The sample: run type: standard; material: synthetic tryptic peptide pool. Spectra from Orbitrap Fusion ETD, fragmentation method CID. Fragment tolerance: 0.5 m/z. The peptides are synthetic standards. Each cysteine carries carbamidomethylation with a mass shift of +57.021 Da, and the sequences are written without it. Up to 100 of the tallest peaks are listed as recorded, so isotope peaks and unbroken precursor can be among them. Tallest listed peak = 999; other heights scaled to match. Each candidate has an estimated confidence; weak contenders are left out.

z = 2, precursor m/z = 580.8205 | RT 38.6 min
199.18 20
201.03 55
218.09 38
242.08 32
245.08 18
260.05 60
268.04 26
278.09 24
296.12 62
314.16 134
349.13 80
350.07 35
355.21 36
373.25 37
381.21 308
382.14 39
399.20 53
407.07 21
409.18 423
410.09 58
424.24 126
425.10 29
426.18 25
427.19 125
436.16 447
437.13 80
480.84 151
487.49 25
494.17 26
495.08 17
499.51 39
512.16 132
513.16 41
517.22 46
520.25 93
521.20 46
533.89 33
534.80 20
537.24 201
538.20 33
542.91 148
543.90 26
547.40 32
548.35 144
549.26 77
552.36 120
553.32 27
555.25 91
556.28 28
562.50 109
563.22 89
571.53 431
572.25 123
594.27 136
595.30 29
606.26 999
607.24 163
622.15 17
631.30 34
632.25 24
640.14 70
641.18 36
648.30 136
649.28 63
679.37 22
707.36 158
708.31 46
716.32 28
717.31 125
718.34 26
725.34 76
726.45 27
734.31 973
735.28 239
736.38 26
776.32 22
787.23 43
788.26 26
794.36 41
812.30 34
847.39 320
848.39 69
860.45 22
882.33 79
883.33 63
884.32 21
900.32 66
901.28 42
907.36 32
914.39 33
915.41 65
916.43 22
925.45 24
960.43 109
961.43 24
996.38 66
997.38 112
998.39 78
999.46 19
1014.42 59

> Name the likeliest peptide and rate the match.
1) EALIQGLSMAK: 99%

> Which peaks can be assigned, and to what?
606.26 (y6) | 734.31 (y7) | 436.16 (y4) | 571.53 (precursor-H2O^2) | 409.18 (b4-H2O) | 847.39 (y8) | 735.28 (y7 M+1) | 537.24 (b5-H2O) | 607.24 (y6 M+1) | 707.36 (b7-H2O) | 480.84 (y9^2) | 594.27 (b6-H2O) | 314.16 (b3) | 424.24 (y8^2) | 427.19 (b4) | 717.31 (y7-NH3) | 997.38 (b10-NH3) | 960.43 (y9) | 555.25 (b5) | 349.13 (y3) | 437.13 (y4 M+1) | 998.39 (b10-NH3 M+1) | 725.34 (b7) | 848.39 (y8 M+1) | 996.38 (b10-H2O) | 296.12 (b3-H2O) | 1014.42 (b10) | 410.09 (b4-H2O M+1) | 399.20 (a4) | 794.36 (b8-H2O) | 218.09 (y2) | 812.30 (b8) | 556.28 (b5 M+1) | 716.32 (y7-H2O) | 726.45 (b7 M+1) | 718.34 (y7-NH3 M+1) | 961.43 (y9 M+1) | 925.45 (b9-H2O)